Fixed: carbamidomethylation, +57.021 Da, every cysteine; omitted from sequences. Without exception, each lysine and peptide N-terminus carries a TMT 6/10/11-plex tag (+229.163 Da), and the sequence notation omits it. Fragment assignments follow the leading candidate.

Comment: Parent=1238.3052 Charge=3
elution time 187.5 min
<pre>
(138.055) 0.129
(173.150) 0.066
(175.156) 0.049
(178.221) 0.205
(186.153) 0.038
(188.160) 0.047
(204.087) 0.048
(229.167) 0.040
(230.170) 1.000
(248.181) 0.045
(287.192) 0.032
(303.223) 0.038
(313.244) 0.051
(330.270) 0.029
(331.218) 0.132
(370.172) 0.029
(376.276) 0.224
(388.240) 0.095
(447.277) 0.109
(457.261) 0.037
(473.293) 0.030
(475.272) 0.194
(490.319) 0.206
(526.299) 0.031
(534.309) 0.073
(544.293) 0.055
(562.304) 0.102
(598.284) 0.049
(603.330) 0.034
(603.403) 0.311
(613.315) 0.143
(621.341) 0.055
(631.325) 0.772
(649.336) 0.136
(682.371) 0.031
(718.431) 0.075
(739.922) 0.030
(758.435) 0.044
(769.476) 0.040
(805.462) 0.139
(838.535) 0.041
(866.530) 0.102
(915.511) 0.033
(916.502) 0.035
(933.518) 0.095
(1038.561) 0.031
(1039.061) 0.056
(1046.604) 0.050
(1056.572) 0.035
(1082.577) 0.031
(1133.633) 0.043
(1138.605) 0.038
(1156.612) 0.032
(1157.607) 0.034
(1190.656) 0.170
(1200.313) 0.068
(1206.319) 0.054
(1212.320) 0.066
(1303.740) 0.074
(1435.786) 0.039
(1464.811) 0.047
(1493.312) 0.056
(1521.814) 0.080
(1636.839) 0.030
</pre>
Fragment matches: 376.276 y1, 490.319 y2, 603.403 y3, 718.431 y4, 805.462 y5, 933.518 y6, 1046.604 y7, 1133.633 y8, 1190.656 y9, 1303.740 y10, 1521.814 y12, 1636.839 y13, 331.218 b1, 388.240 b2, 475.272 b3, 562.304 b4, 649.336 b5, 1157.607 b11, 473.293 y2-NH3, 915.511 y6-H2O, 916.502 y6-NH3, 457.261 b3-H2O, 544.293 b4-H2O, 631.325 b5-H2O, 1156.612 b20-H3PO4++, 303.223 a1, 447.277 a3, 534.309 a4, 621.341 a5, 769.476 internal PGGLSK, 230.170 cleaved tag
Ranking:
* TGSSSPPGGLSKPGS[+79.9663]QLDSMLGSLQSDLNK - moderate, 80%
* TGSSSPPGGLS[+79.9663]KPGSQLDSMLGSLQSDLNK - very low, 10%
The peaks do not settle the modification site.
Organism: Mus musculus
Neutral mass: 3711.894 Da

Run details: Source organism: Mus musculus. Experimental condition: strain: mouse embryonic fibroblasts; material: cells; medium: 25 mM glucose medium; extract: Fe-NTA phosphopeptide enrichment; mixed genotypes: IRE1 knockout and IRE1 knockout with IRE1-HA re-expression. The peptides come from proteins digested with trypsin. MS/MS on Orbitrap Fusion Lumos, fragmentation by HCD.